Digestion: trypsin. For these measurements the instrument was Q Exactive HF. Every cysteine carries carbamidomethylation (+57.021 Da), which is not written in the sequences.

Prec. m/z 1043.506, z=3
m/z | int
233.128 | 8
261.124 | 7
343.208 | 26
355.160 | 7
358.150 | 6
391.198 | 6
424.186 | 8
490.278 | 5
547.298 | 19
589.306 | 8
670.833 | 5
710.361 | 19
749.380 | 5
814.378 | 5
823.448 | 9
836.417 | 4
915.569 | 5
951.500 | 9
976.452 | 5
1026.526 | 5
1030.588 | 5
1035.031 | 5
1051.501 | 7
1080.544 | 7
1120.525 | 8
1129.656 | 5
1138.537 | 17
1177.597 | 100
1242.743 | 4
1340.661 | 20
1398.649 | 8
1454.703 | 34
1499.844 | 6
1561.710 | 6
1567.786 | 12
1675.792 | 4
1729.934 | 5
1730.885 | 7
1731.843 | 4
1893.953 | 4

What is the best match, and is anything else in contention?
- ESIKGAYSSQSPYYINYPEQLYGFPAR [near certain, 99%]

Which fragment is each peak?
343.208	y3
490.278	y4
547.298	y5
710.361	y6
823.448	y7
951.500	y8
1080.544	y9
1177.597	y10
589.306	y10^2
1340.661	y11
670.833	y11^2
1454.703	y12
1567.786	y13
749.380	b7
836.417	b8
1051.501	b10
1138.537	b11
1398.649	b13
1561.710	b14
976.452	b17^2
1120.525	b11-H2O
233.128	internal PY-CO
261.124	internal PY
355.160	internal PEQ
391.198	internal YIN
424.186	internal PYY
814.378	internal PYYINY

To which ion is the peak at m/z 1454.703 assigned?
The ion observed at m/z 1454.703 is y12. It represents the last 12 residues (NYPEQLYGFPAR), charge 1+.

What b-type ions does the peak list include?
b7, b8, b10, b11, b13, b14 and b17.